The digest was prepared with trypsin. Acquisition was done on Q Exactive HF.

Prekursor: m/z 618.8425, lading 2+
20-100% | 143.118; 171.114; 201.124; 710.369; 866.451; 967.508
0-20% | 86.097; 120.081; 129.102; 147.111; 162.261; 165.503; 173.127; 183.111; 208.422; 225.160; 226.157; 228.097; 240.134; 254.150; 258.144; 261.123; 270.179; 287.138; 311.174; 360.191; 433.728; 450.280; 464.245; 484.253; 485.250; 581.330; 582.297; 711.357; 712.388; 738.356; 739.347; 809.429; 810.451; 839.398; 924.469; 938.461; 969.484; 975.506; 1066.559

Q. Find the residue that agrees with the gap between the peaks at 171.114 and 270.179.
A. Taking the difference yields 99.065, in agreement with valine (V), residue mass 99.068.

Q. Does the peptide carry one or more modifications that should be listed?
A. No, none.

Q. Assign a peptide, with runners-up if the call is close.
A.
- AVVTGVEMFRK (confidence 0.99)

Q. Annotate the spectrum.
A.
120.081 → imm. F
129.102 → y1-H2O
143.118 → a2
147.111 → y1
171.114 → b2
173.127 → int(VT-CO)
183.111 → int(VT-H2O)
201.124 → int(VT)
240.134 → int(VTG-H2O)
258.144 → int(VTG)
270.179 → b3
433.728 → y7^2+
450.280 → y3
484.253 → y8^2+
581.330 → y4
710.369 → y5
809.429 → y6
866.451 → y7
967.508 → y8
1066.559 → y9

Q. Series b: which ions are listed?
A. b2 and b3.

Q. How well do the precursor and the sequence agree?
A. Calculated m/z: 618.8421; error: +0.7 ppm.

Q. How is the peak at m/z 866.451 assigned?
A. The ion y7 gives the peak at m/z 866.451; it corresponds to the last 7 residues (GVEMFRK), charge 1+.